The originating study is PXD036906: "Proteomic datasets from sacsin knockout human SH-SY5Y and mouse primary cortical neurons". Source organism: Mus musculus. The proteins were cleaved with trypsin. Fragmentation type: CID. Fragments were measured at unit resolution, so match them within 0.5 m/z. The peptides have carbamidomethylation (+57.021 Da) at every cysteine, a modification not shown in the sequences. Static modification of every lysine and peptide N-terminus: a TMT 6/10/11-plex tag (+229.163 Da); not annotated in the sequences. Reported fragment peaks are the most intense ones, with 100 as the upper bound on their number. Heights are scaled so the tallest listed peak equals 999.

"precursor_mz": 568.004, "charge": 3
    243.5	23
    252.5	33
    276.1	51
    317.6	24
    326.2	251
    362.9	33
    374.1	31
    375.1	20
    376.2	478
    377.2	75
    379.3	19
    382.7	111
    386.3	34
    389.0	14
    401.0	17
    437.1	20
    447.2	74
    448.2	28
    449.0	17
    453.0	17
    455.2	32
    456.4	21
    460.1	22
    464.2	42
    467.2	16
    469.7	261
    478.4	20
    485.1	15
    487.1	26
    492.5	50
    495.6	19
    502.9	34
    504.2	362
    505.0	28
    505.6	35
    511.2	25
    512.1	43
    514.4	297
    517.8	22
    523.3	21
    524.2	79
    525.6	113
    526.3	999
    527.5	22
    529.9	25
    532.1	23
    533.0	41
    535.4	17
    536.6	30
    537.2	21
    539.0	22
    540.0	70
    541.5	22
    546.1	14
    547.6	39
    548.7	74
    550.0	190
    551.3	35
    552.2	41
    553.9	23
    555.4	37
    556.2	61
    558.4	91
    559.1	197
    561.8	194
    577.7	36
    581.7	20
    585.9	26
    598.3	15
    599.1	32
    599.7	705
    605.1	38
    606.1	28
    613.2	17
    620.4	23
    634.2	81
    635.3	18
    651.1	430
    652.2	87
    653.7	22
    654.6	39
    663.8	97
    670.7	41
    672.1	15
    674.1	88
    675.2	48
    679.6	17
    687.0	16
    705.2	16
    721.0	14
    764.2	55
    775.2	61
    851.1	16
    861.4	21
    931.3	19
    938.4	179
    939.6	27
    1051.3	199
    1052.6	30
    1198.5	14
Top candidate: TFPSLYIFQK
Certainty: very strong
Competing matches: none
Modified residues: only the fixed ones
Elemental formula: C78[13C]8H130N14[15N]2O19
Explained intensity: 60%
Protein match: TBC1 domain family member 12 (Tbc1d12, Q6A039)
Position in protein: 475-484
Organism: Mus musculus
Fragment ions:
326.2	y3^2
376.2	y1
377.2	y1 isotope
382.7	y4^2
464.2	y5^2
469.7	b6^2
504.2	y2
505.0	y2 isotope
526.3	b7^2
561.8	precursor-H2O^3
599.7	b8^2
634.2	y3-NH3 or a4
651.1	y3
652.2	y3 isotope
663.8	b9^2
764.2	y4
775.2	b5
938.4	b6
1051.3	b7